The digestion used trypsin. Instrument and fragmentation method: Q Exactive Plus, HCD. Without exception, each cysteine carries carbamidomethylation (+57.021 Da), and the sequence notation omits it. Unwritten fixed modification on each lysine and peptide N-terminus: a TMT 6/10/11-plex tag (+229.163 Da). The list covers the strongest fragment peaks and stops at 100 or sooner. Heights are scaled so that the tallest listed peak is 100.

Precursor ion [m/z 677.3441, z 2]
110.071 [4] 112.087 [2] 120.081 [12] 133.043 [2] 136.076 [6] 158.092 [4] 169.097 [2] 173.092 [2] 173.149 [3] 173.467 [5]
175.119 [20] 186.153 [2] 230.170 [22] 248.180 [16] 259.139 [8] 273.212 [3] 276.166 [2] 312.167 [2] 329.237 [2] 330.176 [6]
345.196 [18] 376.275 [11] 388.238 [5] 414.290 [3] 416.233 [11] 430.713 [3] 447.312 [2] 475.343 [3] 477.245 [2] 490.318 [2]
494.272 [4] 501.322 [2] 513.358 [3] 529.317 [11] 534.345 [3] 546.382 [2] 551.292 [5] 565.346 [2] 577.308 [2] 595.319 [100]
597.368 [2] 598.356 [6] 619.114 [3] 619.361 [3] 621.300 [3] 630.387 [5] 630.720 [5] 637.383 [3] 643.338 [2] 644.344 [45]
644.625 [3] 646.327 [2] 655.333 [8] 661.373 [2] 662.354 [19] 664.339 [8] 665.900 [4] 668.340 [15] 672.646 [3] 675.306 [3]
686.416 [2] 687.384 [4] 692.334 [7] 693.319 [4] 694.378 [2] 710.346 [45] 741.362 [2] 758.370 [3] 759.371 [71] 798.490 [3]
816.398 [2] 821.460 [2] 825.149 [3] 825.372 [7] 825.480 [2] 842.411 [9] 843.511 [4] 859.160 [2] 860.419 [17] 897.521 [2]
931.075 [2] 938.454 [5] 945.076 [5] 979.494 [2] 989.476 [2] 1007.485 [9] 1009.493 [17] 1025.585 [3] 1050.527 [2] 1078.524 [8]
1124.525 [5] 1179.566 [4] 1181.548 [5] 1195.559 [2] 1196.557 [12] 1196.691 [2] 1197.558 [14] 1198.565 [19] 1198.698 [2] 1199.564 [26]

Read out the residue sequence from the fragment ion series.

The precursor m/z of 677.3441 at charge 2+ translates to a neutral mass of 1352.674 Da.

From the C-terminus, the y series, with water plus one proton (19.018) as its origin:
y1 175.119: +156.101 = R
y2 276.166: +101.047 = T
y4 494.272: +218.106 = maybe A + F; order not shown
y5 595.319: +101.047 = T
y6 710.346: +115.027 = possibly D
y7 825.372: +115.026 = D
y8 938.454: +113.082 = L/I
y9 1009.493: +71.039 = A
What is left from the last y ion to MH+: 344.19 = D with the terminal +229.16

b series, reading in from the N-terminus, initial value a proton (1.007):
b1 345.196: +344.189 = D with the terminal +229.16
b2 416.233: +71.037 = A
b3 529.317: +113.084 = L/I
b4 644.344: +115.027 = D
b5 759.371: +115.027 = possibly D
b6 860.419: +101.048 = T
b7 1007.485: +147.066 = F
b8 1078.524: +71.039 = A
b9 1179.566: +101.042 = T
Subtracting water and the last b ion from MH+: 156.10 = R

Putting the steps together: DALD[gap 115.027]TFATR. This is not a full sequence. L stands for leucine or isoleucine, which have the same mass.

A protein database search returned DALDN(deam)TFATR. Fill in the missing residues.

- N(deam): calculated 115.027, observed 115.027
Whole peptide: calculated 1352.677 Da, measured 1352.674.

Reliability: confident, 99%
Peak assignments:
175.119 y1
276.166 y2
494.272 y4
595.319 y5
710.346 y6
825.372 y7
938.454 y8
1009.493 y9
345.196 b1
416.233 b2
529.317 b3
644.344 b4
759.371 b5
860.419 b6
1007.485 b7
1078.524 b8
1179.566 b9
158.092 y1-NH3
259.139 y2-NH3
330.176 y3-NH3
477.245 y4-NH3
577.308 y5-H2O
692.334 y6-H2O
693.319 y6-NH3
741.362 b5-H2O
842.411 b6-H2O
989.476 b7-H2O
388.238 a2
501.322 a3
979.494 a7
1050.527 a8
668.340 p-H2O++
173.092 int AT
112.087 Imm-R-NH3
120.081 Imm-F
230.170 cleaved tag